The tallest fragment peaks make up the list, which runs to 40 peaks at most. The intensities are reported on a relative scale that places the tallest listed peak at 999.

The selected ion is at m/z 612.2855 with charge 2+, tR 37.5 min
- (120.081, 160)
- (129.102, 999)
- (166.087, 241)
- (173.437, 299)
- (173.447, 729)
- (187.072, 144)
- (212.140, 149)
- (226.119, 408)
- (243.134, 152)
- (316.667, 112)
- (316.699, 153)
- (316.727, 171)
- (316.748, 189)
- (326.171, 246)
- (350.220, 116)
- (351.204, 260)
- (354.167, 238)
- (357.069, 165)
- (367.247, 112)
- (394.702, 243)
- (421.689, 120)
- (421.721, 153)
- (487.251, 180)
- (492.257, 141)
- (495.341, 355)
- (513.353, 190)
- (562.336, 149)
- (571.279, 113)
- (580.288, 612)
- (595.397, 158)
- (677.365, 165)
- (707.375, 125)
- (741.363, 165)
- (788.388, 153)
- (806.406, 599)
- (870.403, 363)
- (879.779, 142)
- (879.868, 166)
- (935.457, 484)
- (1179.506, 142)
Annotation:
166.087,y1 +F
351.204,y3 +KG
741.363,y6 +DKM(+15.99)
870.403,y7 +E
354.167,b3 +(-17.03)-QEI
562.336,y5-CH4SO
677.365,y6-CH4SO
806.406,y7-CH4SO
326.171,a3
580.288,precursor-CH4SO^2
120.081,imm. F
Proposed sequence: (-17.03)-QEIEDKM(+15.99)KGF - strong
Molecular formula: C53H82N12O19S | Bond coverage: 4 of 9 | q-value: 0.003

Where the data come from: Taxon: Homo sapiens. Was there a digestion step? No, the peptides were measured without protease treatment. Run on Orbitrap Fusion.